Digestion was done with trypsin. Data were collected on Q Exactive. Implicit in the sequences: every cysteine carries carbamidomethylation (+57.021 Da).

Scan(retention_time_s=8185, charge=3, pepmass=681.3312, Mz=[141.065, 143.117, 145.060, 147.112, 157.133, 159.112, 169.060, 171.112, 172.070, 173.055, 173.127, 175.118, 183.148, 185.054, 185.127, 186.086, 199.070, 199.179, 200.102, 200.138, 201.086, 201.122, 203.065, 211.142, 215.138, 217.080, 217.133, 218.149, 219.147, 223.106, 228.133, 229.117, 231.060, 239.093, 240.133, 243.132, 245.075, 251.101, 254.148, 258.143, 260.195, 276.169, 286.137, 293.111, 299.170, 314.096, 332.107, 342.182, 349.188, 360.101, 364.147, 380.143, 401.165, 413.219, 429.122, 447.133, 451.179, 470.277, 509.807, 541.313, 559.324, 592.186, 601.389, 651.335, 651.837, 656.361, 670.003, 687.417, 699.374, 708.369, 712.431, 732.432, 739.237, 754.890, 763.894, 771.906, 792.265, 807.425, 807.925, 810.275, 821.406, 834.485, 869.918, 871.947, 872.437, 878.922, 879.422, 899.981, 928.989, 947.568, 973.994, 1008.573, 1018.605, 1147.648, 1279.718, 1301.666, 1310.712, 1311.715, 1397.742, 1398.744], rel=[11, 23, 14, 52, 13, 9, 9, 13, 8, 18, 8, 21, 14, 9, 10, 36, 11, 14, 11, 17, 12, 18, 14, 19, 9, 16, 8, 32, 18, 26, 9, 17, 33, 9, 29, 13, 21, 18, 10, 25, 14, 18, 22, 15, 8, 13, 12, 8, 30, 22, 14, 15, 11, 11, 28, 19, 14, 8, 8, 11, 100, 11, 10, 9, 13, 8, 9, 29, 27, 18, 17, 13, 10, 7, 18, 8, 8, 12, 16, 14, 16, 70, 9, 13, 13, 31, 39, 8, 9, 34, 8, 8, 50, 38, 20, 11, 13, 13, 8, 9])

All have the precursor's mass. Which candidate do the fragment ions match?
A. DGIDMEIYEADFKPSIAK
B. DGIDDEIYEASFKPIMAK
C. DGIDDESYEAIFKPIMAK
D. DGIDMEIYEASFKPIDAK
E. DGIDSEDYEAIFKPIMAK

DGIDDESYEAIFKPIMAK, choice C. Matched b and y fragment ions: 7 for A, 14 for B, 19 for C, 7 for D and 16 for E.

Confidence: 99%
Ions assigned: {"559.324": "y5", "834.485": "y7", "147.112": "y1", "1018.605": "y9", "879.422": "y15^2+i", "1147.648": "y10", "947.568": "y8", "218.149": "y2", "878.922": "y15^2", "349.188": "y3", "687.417": "y6", "699.374": "y12^2", "258.143": "a3", "286.137": "b3", "360.101": "int DDE", "447.133": "int DDES", "173.055": "b2", "763.894": "y13^2", "201.122": "y2-NH3", "200.138": "y2-H2O", "821.406": "y14^2", "380.143": "int ESY", "145.060": "a2", "451.179": "int SYEA", "364.147": "int YEA", "1311.715": "y11+i", "1310.712": "y11", "314.096": "int DES-H2O", "332.107": "int DES", "401.165": "b4", "413.219": "int PIMA", "1398.744": "y12+i", "869.918": "y15-H2O^2", "1397.742": "y12", "470.277": "int KPIM", "342.182": "int PIM", "509.807": "y9^2", "754.890": "y13-H2O^2"}